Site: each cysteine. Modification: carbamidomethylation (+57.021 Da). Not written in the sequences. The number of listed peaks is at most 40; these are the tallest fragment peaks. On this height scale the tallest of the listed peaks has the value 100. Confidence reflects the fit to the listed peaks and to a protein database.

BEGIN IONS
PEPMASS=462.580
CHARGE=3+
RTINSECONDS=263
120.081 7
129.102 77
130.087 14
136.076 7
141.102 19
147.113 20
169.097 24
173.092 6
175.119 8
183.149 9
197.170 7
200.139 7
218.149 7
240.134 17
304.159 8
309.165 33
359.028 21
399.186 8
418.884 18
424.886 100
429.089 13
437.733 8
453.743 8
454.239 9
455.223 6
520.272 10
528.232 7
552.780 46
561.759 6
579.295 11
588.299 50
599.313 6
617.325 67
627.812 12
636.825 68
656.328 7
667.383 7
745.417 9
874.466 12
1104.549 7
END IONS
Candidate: IPATEEKPGSGTAK
Est. probability: 0.99
Lower-ranked matches: none close
Intensity explained: 82% | Bonds covered: 9 of 13 | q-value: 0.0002 | Observed mass: 1384.718 Da
Labelled peaks: 129.102 (y1-H2O), 130.087 (y1-NH3), 141.102 (PA-CO internal), 147.113 (y1), 169.097 (PA internal), 173.092 (AT internal), 183.149 (a2), 200.139 (y2-H2O), 218.149 (y2), 309.165 (y7++), 399.186 (PATE internal), 424.886 (y13+++), 437.733 (y9++), 520.272 (y6), 528.232 (PATEE internal), 552.780 (y11++), 579.295 (y12-H2O++), 588.299 (y12++), 599.313 (y7-H2O), 617.325 (y7), 627.812 (y13-H2O++), 636.825 (y13++), 656.328 (PATEEK internal), 745.417 (y8), 874.466 (y9), 1104.549 (y11)

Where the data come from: enzyme=trypsin. Tandem mass spectra were obtained by HCD.